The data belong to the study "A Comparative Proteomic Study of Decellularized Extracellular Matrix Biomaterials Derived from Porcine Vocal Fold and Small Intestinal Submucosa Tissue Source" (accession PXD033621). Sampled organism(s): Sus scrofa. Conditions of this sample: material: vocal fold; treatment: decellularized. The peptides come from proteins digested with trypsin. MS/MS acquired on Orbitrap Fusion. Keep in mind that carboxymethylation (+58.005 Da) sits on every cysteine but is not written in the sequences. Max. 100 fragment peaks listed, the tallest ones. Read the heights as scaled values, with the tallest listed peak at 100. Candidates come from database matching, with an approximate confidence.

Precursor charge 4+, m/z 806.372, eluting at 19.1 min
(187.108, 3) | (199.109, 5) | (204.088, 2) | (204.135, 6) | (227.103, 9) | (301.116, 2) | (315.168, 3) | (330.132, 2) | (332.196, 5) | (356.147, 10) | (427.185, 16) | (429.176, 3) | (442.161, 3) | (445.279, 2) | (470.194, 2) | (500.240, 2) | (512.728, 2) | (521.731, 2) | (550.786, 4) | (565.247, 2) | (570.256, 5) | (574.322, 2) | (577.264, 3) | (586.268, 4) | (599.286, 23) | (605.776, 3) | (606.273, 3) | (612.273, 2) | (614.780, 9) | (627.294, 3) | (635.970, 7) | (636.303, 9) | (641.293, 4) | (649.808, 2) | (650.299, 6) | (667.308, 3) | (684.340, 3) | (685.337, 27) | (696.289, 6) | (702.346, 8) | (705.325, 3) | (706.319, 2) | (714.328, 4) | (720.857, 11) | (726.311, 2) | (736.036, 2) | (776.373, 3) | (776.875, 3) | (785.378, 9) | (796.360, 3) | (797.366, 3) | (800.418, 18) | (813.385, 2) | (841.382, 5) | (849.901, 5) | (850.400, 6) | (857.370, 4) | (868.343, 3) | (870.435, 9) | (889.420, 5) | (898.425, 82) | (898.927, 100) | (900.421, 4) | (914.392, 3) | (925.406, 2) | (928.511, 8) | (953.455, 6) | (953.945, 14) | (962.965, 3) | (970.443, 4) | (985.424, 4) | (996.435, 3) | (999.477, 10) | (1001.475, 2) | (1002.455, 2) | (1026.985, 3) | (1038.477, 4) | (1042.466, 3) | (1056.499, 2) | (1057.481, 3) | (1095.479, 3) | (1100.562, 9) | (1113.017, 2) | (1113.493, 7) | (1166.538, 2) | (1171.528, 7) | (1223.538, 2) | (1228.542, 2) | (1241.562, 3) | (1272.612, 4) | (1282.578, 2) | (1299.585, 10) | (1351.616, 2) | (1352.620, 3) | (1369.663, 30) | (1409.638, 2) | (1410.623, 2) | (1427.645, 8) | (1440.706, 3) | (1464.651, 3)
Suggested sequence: VSQGSKDPAEGDGAQPEEAPGDGDKPEEIQGK [99%]
Formula: C132H208N38O56
Share of listed intensity explained: 81%
Order not shown by the fragments: V1-S2, G4-D7, P8-A9, G21-D22, G23-D24, P26-E27, G31-K32
Peak identities:
m/z 187.108: b2
m/z 199.109: int(PE-CO)
m/z 204.135: y2
m/z 227.103: int(PE)
m/z 301.116: int(GDGA)
m/z 315.168: b3
m/z 330.132: int(EEA)
m/z 332.196: y3
m/z 356.147: int(PEE)
m/z 427.185: int(PEEA)
m/z 442.161: int(PGDGD)
m/z 445.279: y4
m/z 470.194: int(PAEGD)
m/z 500.240: b10 2+
m/z 550.786: y10 2+
m/z 570.256: int(PGDGDK)
m/z 574.322: y5
m/z 577.264: b12-H2O 2+
m/z 586.268: b12 2+
m/z 599.286: y17 3+
m/z 605.776: b13-H2O 2+
m/z 606.273: b13-H2O 2+ 13C
m/z 614.780: b13 2+
m/z 641.293: b14-H2O 2+
m/z 650.299: b14 2+
m/z 684.340: b7-H2O
m/z 685.337: y13 2+
m/z 702.346: b7
m/z 705.325: b15-H2O 2+
m/z 714.328: b15 2+
m/z 720.857: y14 2+
m/z 776.373: y15-H2O 2+
m/z 776.875: y15-H2O 2+ 13C
m/z 785.378: y15 2+
m/z 800.418: y7
m/z 841.382: y16-NH3 2+
m/z 849.901: y16 2+
m/z 850.400: y16 2+ 13C
m/z 870.435: b9
m/z 889.420: y17-H2O 2+
m/z 898.425: y17 2+
m/z 898.927: y17 2+ 13C
m/z 928.511: y8
m/z 953.455: y18-H2O 2+
m/z 953.945: y18-NH3 2+
m/z 999.477: b10
m/z 1056.499: b11
m/z 1100.562: y10
m/z 1171.528: b12
m/z 1228.542: b13
m/z 1272.612: y12
m/z 1299.585: b14
m/z 1369.663: y13
m/z 1409.638: b15-H2O
m/z 1410.623: b15-NH3
m/z 1427.645: b15
m/z 1440.706: y14